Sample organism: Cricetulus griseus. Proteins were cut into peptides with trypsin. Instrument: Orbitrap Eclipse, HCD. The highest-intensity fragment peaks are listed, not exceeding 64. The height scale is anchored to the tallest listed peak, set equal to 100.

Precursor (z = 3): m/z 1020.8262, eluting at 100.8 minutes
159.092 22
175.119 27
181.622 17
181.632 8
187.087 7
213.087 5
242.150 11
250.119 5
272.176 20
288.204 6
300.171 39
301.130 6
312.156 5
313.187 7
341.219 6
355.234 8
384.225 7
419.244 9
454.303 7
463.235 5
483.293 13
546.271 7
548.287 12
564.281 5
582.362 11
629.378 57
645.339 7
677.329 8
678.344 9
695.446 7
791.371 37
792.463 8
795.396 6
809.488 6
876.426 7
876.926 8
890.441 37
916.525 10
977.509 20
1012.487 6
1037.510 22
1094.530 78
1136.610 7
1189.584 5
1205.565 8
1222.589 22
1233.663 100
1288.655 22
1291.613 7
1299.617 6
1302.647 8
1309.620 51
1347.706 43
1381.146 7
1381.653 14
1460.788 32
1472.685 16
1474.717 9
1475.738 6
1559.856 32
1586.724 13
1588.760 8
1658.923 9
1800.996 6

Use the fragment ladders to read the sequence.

Precursor (3+) at m/z 1020.8262: neutral mass 3059.457 Da.

Series: y; read from: C-terminus; start: water plus a proton (19.018):
y1 175.119: +156.101 = R
y2 288.204: +113.085 = L/I
y3 419.244: +131.040 = M
y4 548.287: +129.043 = E
y5 677.329: +129.042 = E
y6 791.371: +114.042 = N
y7 890.441: +99.070 = V
y8 1037.510: +147.069 = F
y9 1094.530: +57.020 = G
y10 1222.589: +128.059 = Q
y11 1309.620: +87.031 = S
y12 1472.685: +163.065 = Y
y13 1586.724: +114.039 = N
Final y -> MH+: 1473.74 = residues not identified by this step

We read the b series from the N-terminus, starting from a proton (1.007):
b2 300.171: +299.164 = a mass that would fit L/I + W
b3 463.235: +163.064 = Y
b4 564.281: +101.046 = T
b 977.509: +413.228 = residues not identified by this step
b 1189.584: +212.075 = a mass that would fit D + P
b 1288.655: +99.071 = V

Given the precursor mass, the b ion at 1288.655 and the y ion at 1586.724 break bonds that are 186.09 apart: W

From these steps alone: [299.164 Da]YT[413.228 Da][212.075 Da]VWNYSQGFVNEEMLR. Each L may be isoleucine.

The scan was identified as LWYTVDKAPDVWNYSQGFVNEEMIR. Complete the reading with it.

299.164: LW, 299.163 by calculation
413.228: VDKA, 413.227 by calculation
212.075: PD, 212.080 by calculation
Calculated mass 3059.449 Da; observed 3059.457 Da.

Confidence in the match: high
Peaks accounted for: y1 (175.119), y2 (288.204), y3 (419.244), y4 (548.287), y5 (677.329), y6 (791.371), y7 (890.441), y8 (1037.510), y9 (1094.530), y10 (1222.589), y11 (1309.620), y12 (1472.685), y13 (1586.724), y22²⁺ (1299.617), y23²⁺ (1381.146), b2 (300.171), b3 (463.235), b4 (564.281), b8 (977.509), b10 (1189.584), b11 (1288.655), b14²⁺ (876.426), b17²⁺ (1012.487), y10-NH3 (1205.565), y11-H2O (1291.613), b4-H2O (546.271), b5-H2O (645.339), a2 (272.176), int. PD (213.087), int. WN (301.130), int. PDV (312.156), immonium W (159.092), b14²⁺ iso1 (876.926), y23²⁺ iso1 (1381.653)
Apparently also in the isolation window: LQAAVVLNPGYSSIPPIFR/2 at m/z 1021.58, with b2 (242.150), b3 (313.187), b4 (384.225), b5 (483.293), b6 (582.362), y5 (629.378), b7 (695.446), b8 (809.488), y8 (916.525), y10 (1136.610), y11 (1233.663), y12 (1347.706), y13 (1460.788), y14 (1559.856), y15 (1658.923), y17 (1800.996)